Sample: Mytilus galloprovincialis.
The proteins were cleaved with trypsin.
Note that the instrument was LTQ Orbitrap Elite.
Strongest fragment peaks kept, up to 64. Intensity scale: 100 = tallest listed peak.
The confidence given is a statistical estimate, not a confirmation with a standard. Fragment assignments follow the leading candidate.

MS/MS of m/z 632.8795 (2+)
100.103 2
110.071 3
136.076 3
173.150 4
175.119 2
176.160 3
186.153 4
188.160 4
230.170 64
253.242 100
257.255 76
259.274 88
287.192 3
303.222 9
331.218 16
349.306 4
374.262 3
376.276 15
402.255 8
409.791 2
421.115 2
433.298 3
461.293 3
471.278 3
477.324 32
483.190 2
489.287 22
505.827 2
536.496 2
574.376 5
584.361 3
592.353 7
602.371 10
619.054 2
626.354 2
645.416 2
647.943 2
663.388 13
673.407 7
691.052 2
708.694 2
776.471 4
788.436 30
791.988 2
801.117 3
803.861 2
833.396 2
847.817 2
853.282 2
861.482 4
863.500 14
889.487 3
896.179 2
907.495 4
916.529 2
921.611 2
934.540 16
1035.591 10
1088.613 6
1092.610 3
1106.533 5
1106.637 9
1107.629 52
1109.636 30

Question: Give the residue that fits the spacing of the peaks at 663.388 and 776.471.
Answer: A residue mass of 113.084, that of leucine or isoleucine (L/I), matches the observed gap of 113.083.

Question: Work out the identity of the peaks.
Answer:
376.276 y1
477.324 y2
592.353 y3
663.388 y4
776.471 y5
863.500 y6
934.540 y7
331.218 b1
402.255 b2
489.287 b3
602.371 b4
673.407 b5
788.436 b6
889.487 b7
916.529 y7-18
471.278 b3-18
584.361 b4-18
303.222 a1
374.262 a2
461.293 a3
574.376 a4
645.416 a5
861.482 a7
230.170 cleaved tag

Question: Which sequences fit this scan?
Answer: (tmt)-TASIADTK(tmt)
Certainty: 0.99

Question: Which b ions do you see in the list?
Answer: b1, b2, b3, b4, b5, b6 and b7.

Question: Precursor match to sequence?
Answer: Calculation gives m/z 632.8793, hence an error of +0.3 ppm.

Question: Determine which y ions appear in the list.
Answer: y1, y2, y3, y4, y5, y6 and y7.

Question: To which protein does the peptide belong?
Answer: Cilia- and flagella-associated protein 251 (MGAL_10B054401, A0A8B6G5Z8), residues 169 to 176 (not unique: other genes encoding it, 1).